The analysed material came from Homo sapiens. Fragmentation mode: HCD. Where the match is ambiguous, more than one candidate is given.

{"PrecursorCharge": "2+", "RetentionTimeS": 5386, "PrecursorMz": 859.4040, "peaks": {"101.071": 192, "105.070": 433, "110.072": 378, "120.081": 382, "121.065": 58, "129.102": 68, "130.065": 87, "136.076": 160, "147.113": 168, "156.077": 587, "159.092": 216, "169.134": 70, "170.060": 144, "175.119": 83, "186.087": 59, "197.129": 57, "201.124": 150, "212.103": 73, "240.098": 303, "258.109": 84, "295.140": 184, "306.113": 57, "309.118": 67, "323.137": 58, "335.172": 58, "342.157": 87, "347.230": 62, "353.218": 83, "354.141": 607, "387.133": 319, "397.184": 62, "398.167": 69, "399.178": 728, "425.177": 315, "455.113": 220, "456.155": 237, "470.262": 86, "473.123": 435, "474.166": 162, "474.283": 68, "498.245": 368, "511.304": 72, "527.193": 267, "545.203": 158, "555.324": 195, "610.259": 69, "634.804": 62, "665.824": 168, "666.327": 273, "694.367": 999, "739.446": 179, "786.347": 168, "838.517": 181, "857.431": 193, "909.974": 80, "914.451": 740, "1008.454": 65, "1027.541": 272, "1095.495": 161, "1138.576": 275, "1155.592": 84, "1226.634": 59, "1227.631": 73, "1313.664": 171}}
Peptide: EGAM[+15.9949]SAQLGYPVVGWH, near certain, 99%
Molecular formula: C77H112N20O23S; Calculated monoisotopic mass: 1716.7930 Da; Protein: Dystroglycan 1 (DAG1, Q14118); Position in protein: 283-298; Organism: Homo sapiens; Precursor neutral mass: 1716.793 Da
Peaks accounted for:
- 694.367: y6
- 914.451: y8
- 399.178: y3
- 156.077: y1
- 110.072: imm. H
- 498.245: y4
- 387.133: b4-H2O
- 240.098: b3-H2O
- 1138.576: y10-NH3
- 1027.541: y9
- 159.092: imm. W
- 857.431: y7
- 101.071: imm. Q
- 1313.664: y12
- 786.347: b8-H2O
- 474.166: b5-H2O
- 136.076: imm. Y
- 545.203: b6-H2O
- 342.157: y2
- 258.109: b3
- 1155.592: y10
- 353.218: PVVG internal
- 1227.631: y11 iso1
- 169.134: PV-CO internal
- 1226.634: y11
- 197.129: PV internal
- 306.113: AM[+15.9949]S internal